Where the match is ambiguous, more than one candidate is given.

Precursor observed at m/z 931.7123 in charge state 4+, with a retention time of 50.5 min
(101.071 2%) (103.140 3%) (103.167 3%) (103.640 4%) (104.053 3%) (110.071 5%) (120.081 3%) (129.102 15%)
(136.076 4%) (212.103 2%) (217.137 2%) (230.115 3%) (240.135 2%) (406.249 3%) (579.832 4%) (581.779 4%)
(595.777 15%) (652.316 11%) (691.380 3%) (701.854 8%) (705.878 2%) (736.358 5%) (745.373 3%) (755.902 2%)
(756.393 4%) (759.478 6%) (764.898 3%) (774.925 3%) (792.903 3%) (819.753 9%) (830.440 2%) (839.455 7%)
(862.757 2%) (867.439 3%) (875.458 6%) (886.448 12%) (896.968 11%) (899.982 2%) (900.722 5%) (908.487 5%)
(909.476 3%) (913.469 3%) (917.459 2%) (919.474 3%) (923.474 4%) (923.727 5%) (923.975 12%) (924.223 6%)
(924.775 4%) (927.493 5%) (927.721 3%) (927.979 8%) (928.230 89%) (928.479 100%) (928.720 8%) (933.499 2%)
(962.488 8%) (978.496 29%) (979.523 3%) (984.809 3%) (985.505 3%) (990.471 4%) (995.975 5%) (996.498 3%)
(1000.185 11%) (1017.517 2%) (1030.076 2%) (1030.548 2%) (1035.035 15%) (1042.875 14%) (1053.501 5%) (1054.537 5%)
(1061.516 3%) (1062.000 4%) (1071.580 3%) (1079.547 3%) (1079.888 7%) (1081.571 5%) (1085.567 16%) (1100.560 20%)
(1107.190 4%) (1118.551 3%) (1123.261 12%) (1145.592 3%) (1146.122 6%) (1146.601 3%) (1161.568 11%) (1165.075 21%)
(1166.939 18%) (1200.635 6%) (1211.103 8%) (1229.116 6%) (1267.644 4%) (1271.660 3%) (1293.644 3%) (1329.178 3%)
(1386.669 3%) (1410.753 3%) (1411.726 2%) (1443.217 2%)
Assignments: 101.07 is Imm-Q; 104.05 is Imm-M; 110.07 is Imm-H; 129.10 is y1-H2O; 406.25 is y3; 595.78 is b11^2+; 652.32 is b12^2+; 701.85 is b13^2+; 736.36 is b14-H2O^2+; 745.37 is b14^2+; 764.90 is y13-NH3^2+; 792.90 is b15-H2O^2+; 830.44 is y7-H2O; 867.44 is b16^2+; 917.46 is y32^4+; 995.98 is y17^2+; 1053.50 is b10; 1061.52 is y18^2+; 1161.57 is y20^2+; 1211.10 is y21^2+; 1267.64 is y22^2+
Peptide: GNRENWPGAAHLVSIMAQMDDNIARQVVEDMKK
Conf.: good
Molecular formula: C157H255N49O50S3; Share of listed intensity explained: 16%; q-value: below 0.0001; Protein match: Uncharacterized protein (Amuc_0126, B2ULS6); Position in protein: 393-425; Protein's organism: Akkermansia muciniphila; Neutral mass: 3722.820 Da; Order not shown by the fragments: N2-A10, A17-D30, M31-K33

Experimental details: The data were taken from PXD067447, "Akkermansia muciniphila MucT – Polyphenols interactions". The origin of the sample is Akkermansia muciniphila ATCC BAA-835. Experimental condition: strain: MucT (ATCC BAA-835); material: cells; medium: basal medium; treatment: vehicle control; time: 21 h. Digestion of the proteins employed trypsin. The instrument in this experiment was Orbitrap Exploris 480; ions were fragmented by HCD.